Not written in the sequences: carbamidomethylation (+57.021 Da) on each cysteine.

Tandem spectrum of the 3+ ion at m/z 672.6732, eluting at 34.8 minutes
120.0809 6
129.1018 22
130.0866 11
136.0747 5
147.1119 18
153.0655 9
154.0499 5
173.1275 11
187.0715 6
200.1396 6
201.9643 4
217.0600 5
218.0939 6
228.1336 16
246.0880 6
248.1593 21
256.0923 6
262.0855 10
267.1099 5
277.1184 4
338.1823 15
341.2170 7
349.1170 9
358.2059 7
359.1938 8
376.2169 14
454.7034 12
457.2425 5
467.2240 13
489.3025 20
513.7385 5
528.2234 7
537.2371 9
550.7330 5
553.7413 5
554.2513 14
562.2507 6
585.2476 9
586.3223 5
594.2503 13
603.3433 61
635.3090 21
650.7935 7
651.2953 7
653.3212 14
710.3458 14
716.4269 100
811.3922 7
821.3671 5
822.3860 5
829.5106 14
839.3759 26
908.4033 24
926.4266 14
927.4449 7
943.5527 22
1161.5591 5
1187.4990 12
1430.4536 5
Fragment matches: y1 at 147.1119; y2 at 248.1593; y3 at 376.2169; y4 at 489.3025; y5 at 603.3433; y6 at 716.4269; y7 at 829.5106; y8 at 943.5527; b3 at 338.1823; b4 at 467.2240; b5 at 554.2513; b6 at 653.3212; b7 at 710.3458; b8 at 839.3759; b9 at 926.4266; b10++ at 537.2371; b11 at 1187.4990; b11++ at 594.2503; b12++ at 650.7935; y1-H2O at 129.1018; y1-NH3 at 130.0866; y3-H2O at 358.2059; y3-NH3 at 359.1938; y5-NH3 at 586.3223; b6-H2O at 635.3090; b8-H2O at 821.3671; b9-H2O at 908.4033; b9-H2O++ at 454.7034; b10-H2O++ at 528.2234; b11-H2O++ at 585.2476; a2 at 173.1275; a8 at 811.3922; internal GE at 187.0715; internal NL-CO at 200.1396; internal NL at 228.1336; internal M(+15.99)N at 262.0855; internal HE at 267.1099; internal NLI at 341.2170; internal SM(+15.99)N at 349.1170; b12++ iso1 at 651.2953
Top hit: SIHESVGESM(+15.99)NLINLQTK 0.99
Modifications: oxidation on M10; Chemical formula: C84H142N24O31S; Backbone bonds with an ion: 15 of 17; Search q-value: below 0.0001; From protein: FHA domain-containing protein (edc-4, A0A8S4QCB9); Location: 86-103; Precursor neutral mass: 2014.998 Da

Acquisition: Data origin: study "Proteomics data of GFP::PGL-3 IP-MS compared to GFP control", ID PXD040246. Source organism: Caenorhabditis elegans. Sample conditions: material: embryos; treatment: heat stress (26 °C); extract: GFP-Trap immunoprecipitation. Protease for the digest: trypsin. Fragment spectra were generated by HCD and measured on Orbitrap Exploris 480.